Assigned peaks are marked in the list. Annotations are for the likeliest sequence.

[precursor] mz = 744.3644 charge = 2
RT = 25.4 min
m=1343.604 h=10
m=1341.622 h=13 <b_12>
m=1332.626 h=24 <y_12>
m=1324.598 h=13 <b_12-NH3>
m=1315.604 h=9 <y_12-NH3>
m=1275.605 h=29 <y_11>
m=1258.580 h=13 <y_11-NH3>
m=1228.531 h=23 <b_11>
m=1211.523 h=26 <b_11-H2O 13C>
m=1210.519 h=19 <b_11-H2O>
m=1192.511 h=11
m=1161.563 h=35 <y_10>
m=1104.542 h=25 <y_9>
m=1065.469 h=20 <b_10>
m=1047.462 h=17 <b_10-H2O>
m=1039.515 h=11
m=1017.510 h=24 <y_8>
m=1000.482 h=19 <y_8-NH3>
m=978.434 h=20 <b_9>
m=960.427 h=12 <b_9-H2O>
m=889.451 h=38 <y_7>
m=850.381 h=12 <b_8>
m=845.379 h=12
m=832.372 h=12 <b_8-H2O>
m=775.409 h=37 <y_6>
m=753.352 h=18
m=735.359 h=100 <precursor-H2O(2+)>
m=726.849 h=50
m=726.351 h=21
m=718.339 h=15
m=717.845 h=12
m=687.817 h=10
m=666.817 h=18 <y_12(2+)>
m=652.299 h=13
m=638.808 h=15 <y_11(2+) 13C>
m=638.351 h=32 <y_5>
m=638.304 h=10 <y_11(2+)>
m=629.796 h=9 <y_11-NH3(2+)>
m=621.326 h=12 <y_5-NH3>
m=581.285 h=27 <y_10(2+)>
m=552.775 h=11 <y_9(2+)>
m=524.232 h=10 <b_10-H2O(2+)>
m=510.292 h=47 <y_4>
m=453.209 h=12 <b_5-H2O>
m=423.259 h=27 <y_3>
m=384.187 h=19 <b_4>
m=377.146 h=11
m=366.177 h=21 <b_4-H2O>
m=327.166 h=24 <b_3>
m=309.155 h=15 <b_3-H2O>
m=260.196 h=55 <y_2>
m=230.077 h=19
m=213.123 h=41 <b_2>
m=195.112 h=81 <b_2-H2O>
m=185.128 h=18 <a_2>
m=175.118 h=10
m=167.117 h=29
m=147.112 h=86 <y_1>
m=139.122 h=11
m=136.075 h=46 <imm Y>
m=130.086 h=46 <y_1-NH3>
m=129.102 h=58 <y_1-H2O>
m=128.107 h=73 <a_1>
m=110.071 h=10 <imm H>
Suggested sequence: [Acetyl]-LGNGSQNHQSYLK
Probability correct: 60%
Alternative assignments: none in contention
Neutral mass: 1486.714 Da

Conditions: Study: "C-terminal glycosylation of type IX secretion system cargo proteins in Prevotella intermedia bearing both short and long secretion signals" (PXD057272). The material is from Prevotella intermedia ATCC 25611 = DSM 20706. Conditions of this sample: strain: ATCC 25611; medium: brain-heart infusion and tryptic soy broth with hemin, vitamin K and cysteine; time: 24 h growth. The proteins underwent trypsin digestion. The instrument in this experiment was Orbitrap Fusion Lumos.